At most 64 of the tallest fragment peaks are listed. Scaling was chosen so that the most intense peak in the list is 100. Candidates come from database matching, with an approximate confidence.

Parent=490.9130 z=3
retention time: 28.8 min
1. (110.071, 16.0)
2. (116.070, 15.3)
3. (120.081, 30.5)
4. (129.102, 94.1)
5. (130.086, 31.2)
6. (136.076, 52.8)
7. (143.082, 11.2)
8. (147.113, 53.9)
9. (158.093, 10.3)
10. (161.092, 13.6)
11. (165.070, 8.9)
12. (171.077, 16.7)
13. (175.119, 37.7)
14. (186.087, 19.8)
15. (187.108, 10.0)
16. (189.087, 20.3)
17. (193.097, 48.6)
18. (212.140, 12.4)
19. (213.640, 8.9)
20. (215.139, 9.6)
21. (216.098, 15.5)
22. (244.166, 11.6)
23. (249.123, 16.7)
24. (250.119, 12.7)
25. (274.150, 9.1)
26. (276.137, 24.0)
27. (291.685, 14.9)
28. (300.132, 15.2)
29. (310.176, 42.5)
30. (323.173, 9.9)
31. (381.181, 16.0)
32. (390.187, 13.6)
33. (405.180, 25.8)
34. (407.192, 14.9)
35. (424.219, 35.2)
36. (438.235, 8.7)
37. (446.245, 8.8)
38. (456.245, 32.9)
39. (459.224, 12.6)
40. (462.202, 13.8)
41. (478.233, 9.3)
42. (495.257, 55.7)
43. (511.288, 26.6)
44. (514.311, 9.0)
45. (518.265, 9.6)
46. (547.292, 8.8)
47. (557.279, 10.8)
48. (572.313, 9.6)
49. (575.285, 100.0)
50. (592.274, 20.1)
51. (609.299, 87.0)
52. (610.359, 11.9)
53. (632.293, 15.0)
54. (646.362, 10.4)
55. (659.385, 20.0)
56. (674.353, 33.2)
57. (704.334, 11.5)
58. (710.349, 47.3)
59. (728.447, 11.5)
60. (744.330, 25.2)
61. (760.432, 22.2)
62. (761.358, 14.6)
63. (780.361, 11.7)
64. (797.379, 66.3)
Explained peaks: b5 = 575.285, y1-H2O = 129.102, y5 = 609.299, y7 = 797.379, y4 = 495.257, y1 = 147.113, immonium Y = 136.076, y6 = 710.349, y2 = 310.176, y3 = 424.219, b6 = 674.353, y1-NH3 = 130.086, b5-CH4SO = 511.288, b3 = 405.180, b2 = 276.137, int ST = 189.087, y5-NH3 = 592.274, int NA = 186.087, int ST-H2O = 171.077, int TN = 216.098, int NAN = 300.132, y3-NH3 = 407.192, int ST-CO = 161.092, y7-H2O^2 = 390.187, b2-CH4SO = 212.140, b6-CH4SO = 610.359, b5-H2O = 557.279, a6 = 646.362, int NA-CO = 158.093, int VS = 187.108, b4 = 518.265, y4-NH3 = 478.233, a5 = 547.292
Best match: M[Oxidation]KELGVSTNANYK (prob. 99%)
Mods: oxidation on M1
Molecular formula: C62H103N17O22S
Bond coverage: 11 of 12
Protein: Ubiquitin-like domain-containing CTD phosphatase 1 (UBLCP1, Q8WVY7)
Position in protein: 194-206
Organism: Homo sapiens
Residues the ladder does not order: M1-K2

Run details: The biological material was derived from Homo sapiens. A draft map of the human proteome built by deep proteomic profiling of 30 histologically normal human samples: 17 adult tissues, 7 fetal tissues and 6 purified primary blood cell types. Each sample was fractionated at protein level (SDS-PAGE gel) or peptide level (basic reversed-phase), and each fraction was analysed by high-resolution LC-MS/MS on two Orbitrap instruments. Recorded for this sample: clinical group: histologically normal; time: adult; material: natural killer cells; extract: SDS-PAGE gel protein fractionation; method: gel fractionation, LTQ Orbitrap Elite; fraction: 16. Digestion of the proteins employed trypsin. How were the ions fragmented? By HCD.